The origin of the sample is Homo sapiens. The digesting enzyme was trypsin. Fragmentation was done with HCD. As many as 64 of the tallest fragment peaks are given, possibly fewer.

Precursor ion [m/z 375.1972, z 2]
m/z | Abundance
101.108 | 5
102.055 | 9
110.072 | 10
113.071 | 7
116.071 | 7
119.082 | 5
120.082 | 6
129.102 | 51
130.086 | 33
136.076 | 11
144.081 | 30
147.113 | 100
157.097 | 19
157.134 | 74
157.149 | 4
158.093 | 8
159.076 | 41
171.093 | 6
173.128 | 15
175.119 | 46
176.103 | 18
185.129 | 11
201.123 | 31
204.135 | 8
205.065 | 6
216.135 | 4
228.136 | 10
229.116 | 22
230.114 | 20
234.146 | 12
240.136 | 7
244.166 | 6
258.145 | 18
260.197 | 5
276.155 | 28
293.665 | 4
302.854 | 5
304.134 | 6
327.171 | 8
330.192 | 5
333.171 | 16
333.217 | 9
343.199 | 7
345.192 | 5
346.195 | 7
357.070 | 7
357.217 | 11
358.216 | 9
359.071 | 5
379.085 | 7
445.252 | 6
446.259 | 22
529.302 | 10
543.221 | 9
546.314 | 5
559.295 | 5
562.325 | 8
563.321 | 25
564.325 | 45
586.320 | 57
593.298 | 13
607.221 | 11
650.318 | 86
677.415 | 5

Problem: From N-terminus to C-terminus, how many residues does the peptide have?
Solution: Peptide length = 7 residues.

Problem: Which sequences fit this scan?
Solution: VGM(ox)LGEK (99%)

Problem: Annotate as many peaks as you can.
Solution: 147.113 -> y1, 650.318 -> y6, 586.320 -> y6-CH4SO, 129.102 -> a2, 130.086 -> y1-NH3, 276.155 -> y2, 446.259 -> y4, 157.097 -> b2, 258.145 -> y2-H2O, 593.298 -> y5, 102.055 -> imm E, 240.136 -> b3-CH4SO, 343.199 -> precursor-CH4SO^2, 304.134 -> b3, 101.108 -> imm K

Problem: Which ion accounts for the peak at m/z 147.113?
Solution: At m/z 147.113 the ion is y1, which denotes the last residue (K), charge 1+.

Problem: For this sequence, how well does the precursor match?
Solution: m/z (calc) = 375.1967; error = +1.2 ppm.

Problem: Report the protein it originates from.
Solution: UPF0764 protein C16orf89 (C16orf89, Q6UX73), residues 92 to 98.